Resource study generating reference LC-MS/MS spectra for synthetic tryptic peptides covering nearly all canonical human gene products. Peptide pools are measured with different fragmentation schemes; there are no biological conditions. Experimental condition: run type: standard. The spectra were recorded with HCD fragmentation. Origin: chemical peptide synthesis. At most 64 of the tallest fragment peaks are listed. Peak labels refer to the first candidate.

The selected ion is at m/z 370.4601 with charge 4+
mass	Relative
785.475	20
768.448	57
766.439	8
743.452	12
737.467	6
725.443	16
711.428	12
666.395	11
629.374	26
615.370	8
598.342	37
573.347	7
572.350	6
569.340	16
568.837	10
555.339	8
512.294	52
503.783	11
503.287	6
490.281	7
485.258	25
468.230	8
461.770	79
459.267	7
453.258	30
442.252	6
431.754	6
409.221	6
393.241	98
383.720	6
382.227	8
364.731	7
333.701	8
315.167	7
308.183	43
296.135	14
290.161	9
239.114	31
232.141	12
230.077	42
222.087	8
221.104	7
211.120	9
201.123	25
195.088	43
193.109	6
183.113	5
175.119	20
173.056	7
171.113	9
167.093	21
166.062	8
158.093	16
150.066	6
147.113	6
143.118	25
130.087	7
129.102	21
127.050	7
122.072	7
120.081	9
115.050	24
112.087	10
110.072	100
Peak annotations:
175.119,y1
232.141,y2
130.087,y3³⁺
615.370,y5
364.731,y6²⁺
785.475,y7
393.241,y7²⁺
461.770,y8²⁺
512.294,y9²⁺
568.837,y10²⁺
171.113,b2
158.093,y1-NH3
485.258,y4-NH3
598.342,y5-NH3
711.428,y6-NH3
768.448,y7-NH3
453.258,y8-NH3²⁺
503.287,y9-H2O²⁺
503.783,y9-NH3²⁺
143.118,a2
115.050,int(GG)
167.093,int(HG-CO)
173.056,int(GD)
195.088,int(HG)
211.120,int(TH-CO)
221.104,int(TH-H2O)
230.077,int(GGD)
239.114,int(TH)
296.135,int(THG)
409.221,int(LTHG)
110.072,imm H
112.087,imm R-NH3
Leading candidate: IGGDLTHGIINRGR (prob. 0.99)
PTMs: none
Formula: C62H107N23O19
Precursor mass error: -0.0 ppm
Share of listed intensity explained: 72%
Observed mass: 1477.811 Da
Residues whose order the peaks leave open: I1-G2, G3-D4, I10-N11